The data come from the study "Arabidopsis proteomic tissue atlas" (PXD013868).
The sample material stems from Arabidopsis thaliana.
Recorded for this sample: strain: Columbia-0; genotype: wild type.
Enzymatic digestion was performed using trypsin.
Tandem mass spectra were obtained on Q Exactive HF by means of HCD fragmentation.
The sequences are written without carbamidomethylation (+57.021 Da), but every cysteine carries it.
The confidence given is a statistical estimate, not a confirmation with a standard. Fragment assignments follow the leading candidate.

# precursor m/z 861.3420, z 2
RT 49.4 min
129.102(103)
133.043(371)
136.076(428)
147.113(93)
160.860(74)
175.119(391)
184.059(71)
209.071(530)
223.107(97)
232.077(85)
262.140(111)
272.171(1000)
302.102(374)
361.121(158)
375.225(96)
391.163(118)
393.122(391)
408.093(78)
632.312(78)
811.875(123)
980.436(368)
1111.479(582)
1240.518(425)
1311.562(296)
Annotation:
147.113  y1+
262.140  y2+
375.225  y3+
980.436  y8+
1111.479  y9+
1240.518  y10+
1311.562  y11+
129.102  y1-H2O+
393.122  b3-H2O+
223.107  a2+
232.077  int(CA)
361.121  int(CAE)
133.043  imm(C(cam))
136.076  imm(Y)
Candidate: YSCAEMCSTEQLDK
Confidence: very high
Molecular formula: C68H108N18O28S3; Theoretical neutral mass: 1720.6743 Da; Error: -2.8 ppm; Intensity explained: 56%; Bond coverage: 7 of 13; Neutral mass: 1720.669 Da; Order not shown by the fragments: Y1-C3, C7-Q11